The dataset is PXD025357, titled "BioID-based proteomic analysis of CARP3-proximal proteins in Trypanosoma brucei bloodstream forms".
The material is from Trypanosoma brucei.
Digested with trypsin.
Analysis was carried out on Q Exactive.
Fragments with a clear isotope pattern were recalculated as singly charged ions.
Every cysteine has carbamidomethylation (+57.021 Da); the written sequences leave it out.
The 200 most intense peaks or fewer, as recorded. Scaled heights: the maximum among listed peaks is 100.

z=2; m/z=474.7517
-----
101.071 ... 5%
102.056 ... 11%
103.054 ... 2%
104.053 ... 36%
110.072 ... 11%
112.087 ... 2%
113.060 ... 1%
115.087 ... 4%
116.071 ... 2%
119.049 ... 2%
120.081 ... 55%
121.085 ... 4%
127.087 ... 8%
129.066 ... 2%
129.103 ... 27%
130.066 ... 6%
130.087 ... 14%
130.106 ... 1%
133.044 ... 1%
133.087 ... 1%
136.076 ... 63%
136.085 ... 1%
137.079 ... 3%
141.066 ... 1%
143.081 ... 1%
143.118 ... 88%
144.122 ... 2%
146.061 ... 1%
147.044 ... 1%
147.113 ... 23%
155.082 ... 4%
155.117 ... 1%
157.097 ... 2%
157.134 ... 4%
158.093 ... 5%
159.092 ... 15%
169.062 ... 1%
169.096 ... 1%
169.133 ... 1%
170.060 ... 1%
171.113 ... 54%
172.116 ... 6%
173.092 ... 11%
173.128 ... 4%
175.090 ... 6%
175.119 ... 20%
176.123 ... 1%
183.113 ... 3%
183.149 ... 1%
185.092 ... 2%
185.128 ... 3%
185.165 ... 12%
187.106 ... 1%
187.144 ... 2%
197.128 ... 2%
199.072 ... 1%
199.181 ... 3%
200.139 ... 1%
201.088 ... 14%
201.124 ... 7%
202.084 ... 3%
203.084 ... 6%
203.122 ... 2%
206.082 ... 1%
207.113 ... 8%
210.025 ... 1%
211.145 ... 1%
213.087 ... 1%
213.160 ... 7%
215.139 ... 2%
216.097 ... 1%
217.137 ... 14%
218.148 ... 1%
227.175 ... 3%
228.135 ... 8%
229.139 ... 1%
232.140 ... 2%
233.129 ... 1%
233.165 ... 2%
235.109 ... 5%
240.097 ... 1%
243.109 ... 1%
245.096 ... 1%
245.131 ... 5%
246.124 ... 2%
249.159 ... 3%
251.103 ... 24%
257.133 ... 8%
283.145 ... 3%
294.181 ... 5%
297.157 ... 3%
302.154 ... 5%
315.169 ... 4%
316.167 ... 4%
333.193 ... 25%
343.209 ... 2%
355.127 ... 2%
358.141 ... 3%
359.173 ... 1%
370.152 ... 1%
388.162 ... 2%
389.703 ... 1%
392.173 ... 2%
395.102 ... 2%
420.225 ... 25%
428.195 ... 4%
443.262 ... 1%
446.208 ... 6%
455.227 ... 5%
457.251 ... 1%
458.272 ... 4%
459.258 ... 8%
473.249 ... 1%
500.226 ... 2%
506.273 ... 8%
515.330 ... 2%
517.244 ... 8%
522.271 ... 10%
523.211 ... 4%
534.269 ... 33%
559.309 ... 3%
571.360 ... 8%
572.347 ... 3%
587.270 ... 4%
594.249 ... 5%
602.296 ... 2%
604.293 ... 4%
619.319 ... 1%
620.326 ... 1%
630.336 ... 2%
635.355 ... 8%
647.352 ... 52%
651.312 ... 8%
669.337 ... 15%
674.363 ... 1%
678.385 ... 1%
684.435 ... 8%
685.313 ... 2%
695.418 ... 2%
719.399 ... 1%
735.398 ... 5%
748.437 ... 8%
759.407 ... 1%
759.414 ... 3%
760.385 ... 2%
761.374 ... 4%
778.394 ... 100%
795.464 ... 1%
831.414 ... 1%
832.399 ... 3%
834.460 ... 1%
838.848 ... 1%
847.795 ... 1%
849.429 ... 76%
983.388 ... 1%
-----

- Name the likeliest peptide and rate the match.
  1) VAMLNSWK (confidence 0.99)

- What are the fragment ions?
  778.394 → y6
143.118 → a2
849.429 → y7
171.113 → b2
647.352 → y5
104.053 → imm. M
534.269 → y4
129.103 → y1-H2O
333.193 → y2
420.225 → y3
147.113 → y1
159.092 → imm. W
130.087 → y1-NH3
217.137 → int(ML-CO)
517.244 → y4-NH3
228.135 → int(LN)
446.208 → int(MLNS)
203.084 → int(AM)
172.116 → b2 isotope
175.090 → int(AM-CO)
245.131 → int(ML)
302.154 → b3
316.167 → y2-NH3
315.169 → int(LNS)
297.157 → int(LNS-H2O)
202.084 → int(NS)
832.399 → y7-NH3
144.122 → a2 isotope
388.162 → int(NSW)
760.385 → y6-H2O
831.414 → y7-H2O
370.152 → int(NSW-H2O)
200.139 → int(LN-CO)
359.173 → int(MLN)
229.139 → int(LN) isotope
389.703 → y6++
130.106 → y1-H2O isotope

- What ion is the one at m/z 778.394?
  The identity of the m/z 778.394 peak is y6: the last 6 residues (MLNSWK), charge 1+.